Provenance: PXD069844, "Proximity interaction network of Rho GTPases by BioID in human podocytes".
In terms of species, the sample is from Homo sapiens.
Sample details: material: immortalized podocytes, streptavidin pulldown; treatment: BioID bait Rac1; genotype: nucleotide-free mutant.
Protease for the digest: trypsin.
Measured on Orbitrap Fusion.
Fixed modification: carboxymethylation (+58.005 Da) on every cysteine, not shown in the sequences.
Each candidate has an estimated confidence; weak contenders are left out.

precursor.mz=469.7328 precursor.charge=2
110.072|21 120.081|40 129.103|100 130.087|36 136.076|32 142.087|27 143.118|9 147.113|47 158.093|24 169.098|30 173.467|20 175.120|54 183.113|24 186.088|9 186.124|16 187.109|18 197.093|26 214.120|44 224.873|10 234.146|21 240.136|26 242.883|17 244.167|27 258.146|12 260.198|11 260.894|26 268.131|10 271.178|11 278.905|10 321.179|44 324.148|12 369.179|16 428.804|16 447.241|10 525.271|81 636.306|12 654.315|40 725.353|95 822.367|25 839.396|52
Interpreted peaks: y1 +K 147.113, y2 +S 234.146, y3 +S 321.179, y5 +GF 525.271, y6 +E 654.315, y7 +A 725.353, y8 +N 839.396, b2 +VN 214.120, y1-H2O 129.103, y1-NH3 130.087, y6-H2O 636.306, y8-NH3 822.367, b2-NH3 197.093, b3-NH3 268.131, a2 186.124, int. NA-CO 158.093, int. NA 186.088, imm F 120.081
Sequences that fit: {"VNAEGFSSK": "99%"}
Elemental formula: C40H63N11O15
Calculated mass: 937.4505 Da
Cleavages seen: 7 of 8
Protein: Actin remodeling regulator NHS (NHS, Q6T4R5)
Location: 1583-1591
Measured neutral mass: 937.451 Da